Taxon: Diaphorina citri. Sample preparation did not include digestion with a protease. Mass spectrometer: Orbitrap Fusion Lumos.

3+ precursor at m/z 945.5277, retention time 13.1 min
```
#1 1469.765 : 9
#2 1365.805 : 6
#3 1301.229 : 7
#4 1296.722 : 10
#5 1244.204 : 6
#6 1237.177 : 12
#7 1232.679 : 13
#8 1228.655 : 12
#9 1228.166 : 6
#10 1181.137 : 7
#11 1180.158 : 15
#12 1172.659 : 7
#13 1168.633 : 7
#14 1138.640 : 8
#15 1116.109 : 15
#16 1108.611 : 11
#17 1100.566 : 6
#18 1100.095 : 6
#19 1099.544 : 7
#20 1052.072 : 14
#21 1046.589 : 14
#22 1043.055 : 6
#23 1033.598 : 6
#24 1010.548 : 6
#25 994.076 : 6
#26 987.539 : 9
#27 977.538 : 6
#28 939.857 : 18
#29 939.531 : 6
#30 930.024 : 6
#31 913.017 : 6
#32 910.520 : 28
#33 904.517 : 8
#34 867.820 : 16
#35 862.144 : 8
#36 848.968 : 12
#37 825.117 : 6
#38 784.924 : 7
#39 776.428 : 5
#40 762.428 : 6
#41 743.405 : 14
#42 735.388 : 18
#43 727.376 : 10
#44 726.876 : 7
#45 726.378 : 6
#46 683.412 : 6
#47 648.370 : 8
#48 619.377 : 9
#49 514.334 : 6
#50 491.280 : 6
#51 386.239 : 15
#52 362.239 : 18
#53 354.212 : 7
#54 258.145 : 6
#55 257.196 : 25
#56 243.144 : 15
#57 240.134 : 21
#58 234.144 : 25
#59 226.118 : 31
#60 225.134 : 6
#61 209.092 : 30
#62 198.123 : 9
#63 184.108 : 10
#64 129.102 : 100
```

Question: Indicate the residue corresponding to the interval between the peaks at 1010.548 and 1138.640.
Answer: Subtraction gives 128.092, which matches the residue mass of lysine (K) (128.095).

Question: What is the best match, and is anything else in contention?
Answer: NKKKEDERKPTDVKKEYVKEKKS
Probability correct: 0.98

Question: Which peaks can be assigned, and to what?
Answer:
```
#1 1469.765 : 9 b12+
#2 1365.805 : 6 y11+
#3 1301.229 : 7 b21++
#4 1296.722 : 10 y21++
#5 1244.204 : 6 unknown
#6 1237.177 : 12 b20++
#7 1232.679 : 13 y20++
#8 1228.655 : 12 b20-NH3++
#9 1228.166 : 6 b20-H2O++
#10 1181.137 : 7 unknown
#11 1180.158 : 15 unknown
#12 1172.659 : 7 b19++
#13 1168.633 : 7 y19++
#14 1138.640 : 8 y9+
#15 1116.109 : 15 unknown
#16 1108.611 : 11 b18++
#17 1100.566 : 6 unknown
#18 1100.095 : 6 b18-NH3++
#19 1099.544 : 7 unknown
#20 1052.072 : 14 unknown
#21 1046.589 : 14 y17++
#22 1043.055 : 6 unknown
#23 1033.598 : 6 unknown
#24 1010.548 : 6 y8+
#25 994.076 : 6 unknown
#26 987.539 : 9 unknown
#27 977.538 : 6 b16++
#28 939.857 : 18 precursor-NH3+++
#29 939.531 : 6 precursor-H2O+++
#30 930.024 : 6 unknown
#31 913.017 : 6 b15++
#32 910.520 : 28 unknown
#33 904.517 : 8 unknown
#34 867.820 : 16 unknown
#35 862.144 : 8 unknown
#36 848.968 : 12 b14++
#37 825.117 : 6 unknown
#38 784.924 : 7 b13++
#39 776.428 : 5 unknown
#40 762.428 : 6 unknown
#41 743.405 : 14 b6+
#42 735.388 : 18 b12++
#43 727.376 : 10 b12-NH3++ 13C
#44 726.876 : 7 b12-NH3++
#45 726.378 : 6 b6-NH3+
#46 683.412 : 6 y11++
#47 648.370 : 8 unknown
#48 619.377 : 9 y5+
#49 514.334 : 6 internal-KKKE
#50 491.280 : 6 y4+
#51 386.239 : 15 internal-KKE
#52 362.239 : 18 y3+
#53 354.212 : 7 b3-NH3+
#54 258.145 : 6 internal-KE
#55 257.196 : 25 internal-KK
#56 243.144 : 15 b2+
#57 240.134 : 21 internal-KE-H2O
#58 234.144 : 25 y2+
#59 226.118 : 31 b2-NH3+
#60 225.134 : 6 b2-H2O+
#61 209.092 : 30 unknown
#62 198.123 : 9 unknown
#63 184.108 : 10 unknown
#64 129.102 : 100 unknown
```

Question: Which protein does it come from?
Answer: Eukaryotic translation initiation factor 5B-like (LOC103514258, A0A1S3DB58), residues 362 to 384.

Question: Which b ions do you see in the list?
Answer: b2, b6, b12, b13, b14, b15, b16, b18, b19, b20 and b21.

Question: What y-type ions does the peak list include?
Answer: y2, y3, y4, y5, y8, y9, y11, y17, y19, y20 and y21.